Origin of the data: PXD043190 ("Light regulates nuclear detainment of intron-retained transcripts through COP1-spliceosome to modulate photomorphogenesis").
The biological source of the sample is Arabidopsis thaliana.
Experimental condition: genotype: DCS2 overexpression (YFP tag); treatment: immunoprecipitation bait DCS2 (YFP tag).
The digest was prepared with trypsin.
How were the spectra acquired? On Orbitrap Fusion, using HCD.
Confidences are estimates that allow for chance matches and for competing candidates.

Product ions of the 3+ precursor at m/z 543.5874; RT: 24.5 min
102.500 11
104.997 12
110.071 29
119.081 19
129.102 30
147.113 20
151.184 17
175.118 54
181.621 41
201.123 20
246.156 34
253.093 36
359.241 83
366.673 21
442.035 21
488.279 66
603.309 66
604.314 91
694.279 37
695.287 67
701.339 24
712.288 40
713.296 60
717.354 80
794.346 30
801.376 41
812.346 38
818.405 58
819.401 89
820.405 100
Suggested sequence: TQHDETVTNDEIAR (99%)
Share of listed intensity explained: 48% | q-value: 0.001 | Observed mass: 1627.740 Da | Residues the ladder does not order: T1-T6
Explained peaks: y3 = 359.241, y6 = 717.354, y5 = 603.309, y4 = 488.279, y7 = 818.405, y1 = 175.118, y7-NH3 = 801.376, b6 = 712.288, b6-H2O = 694.279, int HD = 253.093, y2 = 246.156, imm H = 110.071, int TV = 201.123